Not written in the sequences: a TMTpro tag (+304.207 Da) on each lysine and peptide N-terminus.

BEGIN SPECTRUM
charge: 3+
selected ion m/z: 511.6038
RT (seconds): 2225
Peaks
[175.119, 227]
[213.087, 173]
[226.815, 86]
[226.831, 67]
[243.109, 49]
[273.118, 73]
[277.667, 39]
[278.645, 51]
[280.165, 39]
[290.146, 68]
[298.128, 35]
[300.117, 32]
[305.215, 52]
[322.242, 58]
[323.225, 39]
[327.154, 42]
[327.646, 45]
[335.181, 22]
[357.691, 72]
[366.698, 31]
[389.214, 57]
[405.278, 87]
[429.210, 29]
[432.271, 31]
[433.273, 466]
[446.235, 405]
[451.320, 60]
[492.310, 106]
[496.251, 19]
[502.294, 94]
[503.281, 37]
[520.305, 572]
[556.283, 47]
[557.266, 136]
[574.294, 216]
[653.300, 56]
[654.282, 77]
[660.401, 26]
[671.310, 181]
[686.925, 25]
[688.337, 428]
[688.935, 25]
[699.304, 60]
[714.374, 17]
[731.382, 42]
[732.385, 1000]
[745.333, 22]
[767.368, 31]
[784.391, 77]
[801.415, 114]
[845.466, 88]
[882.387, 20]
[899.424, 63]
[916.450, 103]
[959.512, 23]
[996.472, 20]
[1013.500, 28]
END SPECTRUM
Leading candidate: QSPDINQGVDR
Confidence: high, 99%
Runners-up: none
Modified residues: only the fixed ones | Mass error: -1.3 ppm
Labelled peaks: 175.119 [y(1)]; 213.087 [int PD]; 243.109 [int NQ]; 273.118 [y(2)-NH3]; 278.645 [y(5)-H2O++]; 290.146 [y(2)]; 300.117 [int SPD]; 305.215 [tag ion]; 389.214 [y(3)]; 405.278 [a(1)]; 429.210 [y(4)-NH3]; 433.273 [b(1)]; 446.235 [y(4)]; 492.310 [a(2)]; 502.294 [b(2)-H2O]; 503.281 [b(2)-NH3]; 520.305 [b(2)]; 556.283 [y(5)-H2O]; 557.266 [y(5)-NH3]; 574.294 [y(5)]; 671.310 [y(6)-NH3]; 688.337 [y(6)]; 714.374 [b(4)-H2O]; 732.385 [b(4)]; 784.391 [y(7)-NH3]; 801.415 [y(7)]; 845.466 [b(5)]; 899.424 [y(8)-NH3]; 916.450 [y(8)]; 959.512 [b(6)]; 996.472 [y(9)-NH3]; 1013.500 [y(9)]

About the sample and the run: Digestion: trypsin. Mass spectrometer used: Orbitrap Fusion Lumos.